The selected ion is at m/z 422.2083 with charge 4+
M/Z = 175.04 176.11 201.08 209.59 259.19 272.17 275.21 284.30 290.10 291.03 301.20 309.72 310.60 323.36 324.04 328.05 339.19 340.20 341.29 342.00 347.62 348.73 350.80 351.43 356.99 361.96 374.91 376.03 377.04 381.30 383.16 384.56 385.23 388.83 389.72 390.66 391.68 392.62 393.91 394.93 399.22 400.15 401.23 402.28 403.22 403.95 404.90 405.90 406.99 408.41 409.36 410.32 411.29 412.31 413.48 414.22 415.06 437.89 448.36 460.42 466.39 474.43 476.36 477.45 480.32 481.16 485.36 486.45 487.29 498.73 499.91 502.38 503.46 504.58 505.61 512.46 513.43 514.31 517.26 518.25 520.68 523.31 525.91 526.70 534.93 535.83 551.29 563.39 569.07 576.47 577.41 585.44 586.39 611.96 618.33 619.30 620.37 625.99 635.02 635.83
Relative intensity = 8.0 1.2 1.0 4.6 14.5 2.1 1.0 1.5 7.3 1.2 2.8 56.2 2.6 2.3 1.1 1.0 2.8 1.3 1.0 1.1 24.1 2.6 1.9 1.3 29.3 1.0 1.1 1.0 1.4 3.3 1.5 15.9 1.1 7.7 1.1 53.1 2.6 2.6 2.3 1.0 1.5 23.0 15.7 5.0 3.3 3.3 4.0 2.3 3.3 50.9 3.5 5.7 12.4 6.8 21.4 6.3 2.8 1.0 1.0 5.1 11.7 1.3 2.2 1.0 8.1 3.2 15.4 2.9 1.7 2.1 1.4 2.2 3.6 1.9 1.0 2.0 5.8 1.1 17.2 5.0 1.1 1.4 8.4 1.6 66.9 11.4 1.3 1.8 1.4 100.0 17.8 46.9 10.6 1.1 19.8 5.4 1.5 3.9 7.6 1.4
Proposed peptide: TKAEHEADSVTVQDR, very high
Mods: none
Bonds covered: 6 of 14
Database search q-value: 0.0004
Stretches of unproven order: T1-A3, E4-S9, V12-Q13
Labelled peaks:
175.04 y1
259.19 y4(2+)
290.10 y2
301.20 b3
309.72 y5(2+)
356.99 b10(3+)
390.66 b11(3+)
400.15 y3-H2O
466.39 b13(3+)
485.36 b9(2+)
517.26 y4
518.25 y4 13C
525.91 b10-H2O(2+)
534.93 b10(2+)
576.47 b11-H2O(2+)
585.44 b11(2+)
618.33 y5
619.30 y5 13C

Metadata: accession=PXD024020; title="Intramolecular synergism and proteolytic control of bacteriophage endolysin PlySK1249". Organisms in this study: Streptococcus agalactiae FSL S3-026 and Streptococcus dysgalactiae subsp. equisimilis SK1249. The peptides result from digestion with trypsin. Fragment masses are of low resolution, good to about 0.5 m/z.